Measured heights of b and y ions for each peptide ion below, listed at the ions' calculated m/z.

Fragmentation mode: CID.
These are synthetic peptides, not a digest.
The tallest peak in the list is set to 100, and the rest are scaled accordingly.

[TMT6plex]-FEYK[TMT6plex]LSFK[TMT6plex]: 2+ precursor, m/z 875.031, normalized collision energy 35
[
376.276  56 y1
377.239  29 b1
506.281  63 b2
513.805  10 b4²⁺
523.344  48 y2
540.863  14 y5²⁺
570.347  12 b5²⁺
610.376  95 y3
613.863  15 b6²⁺
622.394  100 y6²⁺
669.345  21 b3
686.916  35 y7²⁺
687.397  33 b7²⁺
723.460  82 y4
1026.602  90 b4
1080.718  43 y5
1139.687  77 b5
1226.719  38 b6
1243.781  73 y6
1372.824  52 y7
1373.787  59 b7
]

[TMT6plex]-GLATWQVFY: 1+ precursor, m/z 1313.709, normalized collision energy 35
[
400.276  4 b2
471.313  9 b3
572.361  15 b4
758.440  21 b5
886.498  89 b6
985.567  100 b7
1132.635  80 b8
]

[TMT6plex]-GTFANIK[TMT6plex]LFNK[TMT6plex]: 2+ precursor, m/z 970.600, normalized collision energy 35
[
287.192  3 b1
376.276  55 y1
388.239  19 b2
490.319  37 y2
535.308  31 b3
554.368  12 y5²⁺
595.869  21 b7²⁺
606.345  32 b4
610.910  13 y6²⁺
637.387  55 y3
652.411  22 b8²⁺
667.932  15 y7²⁺
703.450  22 y8²⁺
720.388  92 b5
725.945  19 b9²⁺
750.471  77 y4
776.984  23 y9²⁺
782.966  70 b10²⁺
827.508  34 y10²⁺
833.472  53 b6
1107.729  100 y5
1190.730  77 b7
1220.813  36 y6
1303.814  44 b8
1334.856  50 y7
1405.893  30 y8
1450.882  31 b9
1552.962  18 y9
1564.925  35 b10
1654.009  7 y10
]

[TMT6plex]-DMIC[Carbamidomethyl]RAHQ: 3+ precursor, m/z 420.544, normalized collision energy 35
[
147.076  7 y1
284.135  1 y2
336.156  1 y5²⁺
345.197  5 b1
355.172  2 y3
392.698  1 y6²⁺
453.230  4 b5²⁺
458.218  5 y7²⁺
476.238  4 b2
488.749  7 b6²⁺
511.274  2 y4
557.278  100 b7²⁺
589.322  1 b3
671.304  2 y5
]

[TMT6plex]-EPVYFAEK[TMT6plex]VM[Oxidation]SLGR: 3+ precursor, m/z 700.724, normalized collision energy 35
[
232.140  3 y2
345.224  6 y3
359.213  100 b1
432.257  14 y4
456.266  6 b2
518.313  38 y7²⁺
555.334  16 b3
579.292  9 y5
582.834  6 y8²⁺
618.353  9 y9²⁺
678.360  7 y6
691.887  6 y10²⁺
711.905  48 b8²⁺
718.397  29 b4
761.440  71 b9²⁺
773.418  10 y11²⁺
822.953  4 y12²⁺
834.957  30 b10²⁺
865.466  17 b5
871.479  97 y13²⁺
878.473  22 b11²⁺
935.015  20 b12²⁺
936.503  38 b6
963.526  35 b13²⁺
1035.618  3 y7
1065.545  30 b7
1164.661  3 y8
1235.698  1 y9
1521.872  3 b9
]

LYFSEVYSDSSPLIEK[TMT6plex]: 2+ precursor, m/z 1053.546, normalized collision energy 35
[
376.276  27 y1
505.318  35 y2
559.319  32 y8²⁺
602.835  3 y9²⁺
618.402  19 y3
640.298  3 b5
731.486  5 y4
733.901  2 y11²⁺
828.539  64 y5
902.429  8 b7
915.571  21 y6
989.461  37 b8
997.004  6 y15²⁺
1002.603  100 y7
1104.488  52 b9
1117.630  10 y8
1191.520  4 b10
1204.662  16 y9
1278.552  5 b11
1367.726  3 y10
1375.605  2 b12
1466.794  2 y11
1488.689  10 b13
1601.773  14 b14
1730.816  15 b15
]